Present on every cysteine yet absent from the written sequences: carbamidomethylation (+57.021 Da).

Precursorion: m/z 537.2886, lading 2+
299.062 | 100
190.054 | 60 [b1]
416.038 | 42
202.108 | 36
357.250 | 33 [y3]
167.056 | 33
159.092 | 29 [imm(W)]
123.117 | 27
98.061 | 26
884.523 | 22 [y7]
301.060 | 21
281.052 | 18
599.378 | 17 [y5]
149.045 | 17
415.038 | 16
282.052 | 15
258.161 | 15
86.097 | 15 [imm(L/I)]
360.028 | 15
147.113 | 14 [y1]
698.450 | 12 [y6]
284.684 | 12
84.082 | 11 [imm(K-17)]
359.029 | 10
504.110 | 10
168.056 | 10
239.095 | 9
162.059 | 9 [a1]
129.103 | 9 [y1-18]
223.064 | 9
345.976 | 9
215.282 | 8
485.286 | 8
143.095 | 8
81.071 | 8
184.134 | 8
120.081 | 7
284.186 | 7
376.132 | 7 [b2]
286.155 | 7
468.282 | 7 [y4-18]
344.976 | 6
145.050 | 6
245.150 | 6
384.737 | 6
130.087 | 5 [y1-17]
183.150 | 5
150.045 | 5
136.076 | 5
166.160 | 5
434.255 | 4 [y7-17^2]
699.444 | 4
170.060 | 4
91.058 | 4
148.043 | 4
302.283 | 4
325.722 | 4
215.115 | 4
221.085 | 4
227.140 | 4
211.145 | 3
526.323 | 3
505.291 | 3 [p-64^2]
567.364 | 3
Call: [+42.0106]-M[+15.9949]WVIEPIK, probability 99%
Calculated monoisotopic mass: 1072.5627 Da
Error: -0.1 ppm
Intensity explained: 30%
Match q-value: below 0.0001
From protein: Uncharacterized protein (Esi_0142_0053, D7FK96)
Protein positions: 1-8
Observed mass: 1072.563 Da

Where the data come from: The sample was prepared from Ectocarpus siliculosus. Experimental condition: strain: Ec32; material: histones from isolated nuclei; extract: acid-extracted histones, SDS-PAGE gel band, protease digest. Enzyme: trypsin. The measurements used Q Exactive HF-X as the mass spectrometer and HCD for fragmentation.